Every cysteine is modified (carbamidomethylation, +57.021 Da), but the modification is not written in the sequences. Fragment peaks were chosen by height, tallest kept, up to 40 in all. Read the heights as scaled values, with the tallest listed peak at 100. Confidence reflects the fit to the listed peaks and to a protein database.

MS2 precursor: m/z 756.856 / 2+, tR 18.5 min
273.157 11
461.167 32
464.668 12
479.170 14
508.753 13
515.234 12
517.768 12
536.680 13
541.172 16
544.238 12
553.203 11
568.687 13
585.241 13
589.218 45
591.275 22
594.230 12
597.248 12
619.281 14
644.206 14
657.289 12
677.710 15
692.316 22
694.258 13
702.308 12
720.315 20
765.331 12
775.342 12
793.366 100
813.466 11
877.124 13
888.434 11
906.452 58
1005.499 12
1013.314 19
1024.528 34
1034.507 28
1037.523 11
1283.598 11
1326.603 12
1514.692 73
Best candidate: EEGYQITTANDGSK
How sure: good
Modified residues: none
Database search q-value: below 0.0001
Stretches of unproven order: E1-Y4, A9-K14
Assigned peaks:
273.157 11 y3-H2O
461.167 32 b4-H2O
464.668 12 ?
479.170 14 b4
508.753 13 y10-H2O^2
515.234 12 ?
517.768 12 y10^2
536.680 13 ?
541.172 16 ?
544.238 12 ?
553.203 11 ?
568.687 13 ?
585.241 13 ?
589.218 45 b5-H2O
591.275 22 y6
594.230 12 ?
597.248 12 ?
619.281 14 y12-NH3^2
644.206 14 ?
657.289 12 ?
677.710 15 ?
692.316 22 y7
694.258 13 ?
702.308 12 b6-H2O
720.315 20 b6
765.331 12 ?
775.342 12 ?
793.366 100 y8
813.466 11 ?
877.124 13 ?
888.434 11 y9-H2O
906.452 58 y9
1005.499 12 ?
1013.314 19 ?
1024.528 34 ?
1034.507 28 y10
1037.523 11 ?
1283.598 11 ?
1326.603 12 ?
1514.692 73 ?

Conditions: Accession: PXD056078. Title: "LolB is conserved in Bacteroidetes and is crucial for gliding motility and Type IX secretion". This one is from Flavobacterium johnsoniae. Proteins were cut into peptides with trypsin. Acquired on timsTOF Pro.